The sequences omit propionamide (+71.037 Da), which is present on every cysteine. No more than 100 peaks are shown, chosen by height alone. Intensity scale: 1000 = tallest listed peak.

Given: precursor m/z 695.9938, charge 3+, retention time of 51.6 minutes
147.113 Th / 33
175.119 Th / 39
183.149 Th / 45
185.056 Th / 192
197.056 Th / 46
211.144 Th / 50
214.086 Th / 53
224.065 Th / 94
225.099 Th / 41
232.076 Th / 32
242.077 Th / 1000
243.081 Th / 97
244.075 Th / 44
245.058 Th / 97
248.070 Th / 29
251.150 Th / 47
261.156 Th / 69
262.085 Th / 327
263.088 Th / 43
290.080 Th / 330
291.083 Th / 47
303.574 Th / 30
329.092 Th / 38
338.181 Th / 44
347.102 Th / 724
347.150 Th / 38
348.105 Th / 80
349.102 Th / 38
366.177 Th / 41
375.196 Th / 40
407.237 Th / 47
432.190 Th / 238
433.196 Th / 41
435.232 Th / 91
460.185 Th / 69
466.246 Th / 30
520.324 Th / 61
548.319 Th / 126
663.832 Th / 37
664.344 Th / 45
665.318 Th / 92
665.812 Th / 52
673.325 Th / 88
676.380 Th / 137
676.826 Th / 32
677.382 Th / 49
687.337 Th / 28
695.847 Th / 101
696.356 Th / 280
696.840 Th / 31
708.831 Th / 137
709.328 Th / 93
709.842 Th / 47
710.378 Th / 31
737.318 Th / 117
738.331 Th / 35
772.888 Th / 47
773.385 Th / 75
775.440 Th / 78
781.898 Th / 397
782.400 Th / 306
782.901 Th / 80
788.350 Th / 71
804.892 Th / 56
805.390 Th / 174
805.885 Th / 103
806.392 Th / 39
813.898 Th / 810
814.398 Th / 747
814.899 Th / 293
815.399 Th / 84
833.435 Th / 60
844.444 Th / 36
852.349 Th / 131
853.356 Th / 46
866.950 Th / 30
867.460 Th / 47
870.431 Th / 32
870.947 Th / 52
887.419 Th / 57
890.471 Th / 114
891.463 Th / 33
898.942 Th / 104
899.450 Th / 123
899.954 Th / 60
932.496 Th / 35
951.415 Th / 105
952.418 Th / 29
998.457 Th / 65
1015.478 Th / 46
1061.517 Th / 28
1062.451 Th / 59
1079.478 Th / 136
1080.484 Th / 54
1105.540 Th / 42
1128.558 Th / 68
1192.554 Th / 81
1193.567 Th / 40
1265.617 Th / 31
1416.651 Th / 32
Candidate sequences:
1. DCGIPLSHLQVDGGM[Oxidation]TNNK: very strong
Modified residues: oxidation on M15
Molecular formula: C85H140N26O31S2
Theoretical neutral mass: 2084.9619 Da
Share of listed intensity explained: 70%
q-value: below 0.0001
Neutral mass: 2084.960 Da
Order taken from the database: D1-C2, P5-L6, G13-T16
Peak identities: 147.113: y1+, 261.156: y2+, 375.196: y3+, 737.318: y7+, 852.349: y8+, 951.415: y9+, 1079.478: y10+, 1192.554: y11+, 665.318: y12++, 1416.651: y13+, 708.831: y13++, 813.898: y15++, 870.431: y16++, 898.942: y17++, 290.080: b2+, 347.102: b3+, 460.185: b4+, 673.325: y7-CH4SO+, 788.350: y8-CH4SO+, 887.419: y9-CH4SO+, 1015.478: y10-CH4SO+, 1062.451: y10-NH3+, 1128.558: y11-CH4SO+, 1265.617: y12-CH4SO+, 676.826: y13-CH4SO++, 781.898: y15-CH4SO++, 804.892: y15-H2O++, 805.390: y15-NH3++, 866.950: y17-CH4SO++, 329.092: b3-H2O+, 262.085: a2+, 432.190: a4+, 183.149: int. IP-CO, 211.144: int. IP, 225.099: int. SH, 232.076: int. CG, 251.150: int. HL, 338.181: int. LSH, 435.232: int. PLSH, 548.319: int. PLSHL, 676.380: int. PLSHLQ, 263.088: a2+ iso1, 291.083: b2+ iso1, 348.105: b3+ iso1, 433.196: a4+ iso1, 677.382: int. PLSHLQ iso1, 709.328: y13++ iso1, 782.400: y15-CH4SO++ iso1, 782.901: y15-CH4SO++ iso2, 805.885: y15-NH3++ iso1, 806.392: y15-NH3++ iso2, 814.398: y15++ iso1, 814.899: y15++ iso2, 815.399: y15++ iso3, 853.356: y8+ iso1, 899.450: y17++ iso1, 899.954: y17++ iso2, 952.418: y9+ iso1, 1080.484: y10+ iso1, 1193.567: y11+ iso1

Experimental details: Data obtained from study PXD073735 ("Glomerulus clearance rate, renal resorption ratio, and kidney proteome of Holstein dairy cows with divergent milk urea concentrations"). Sample from Bos taurus. The sample: strain: German Holstein; material: kidney cortex and medulla; medium: total mixed ration, 15% crude protein. The digest was prepared with trypsin. The peptides were measured on Q Exactive HF.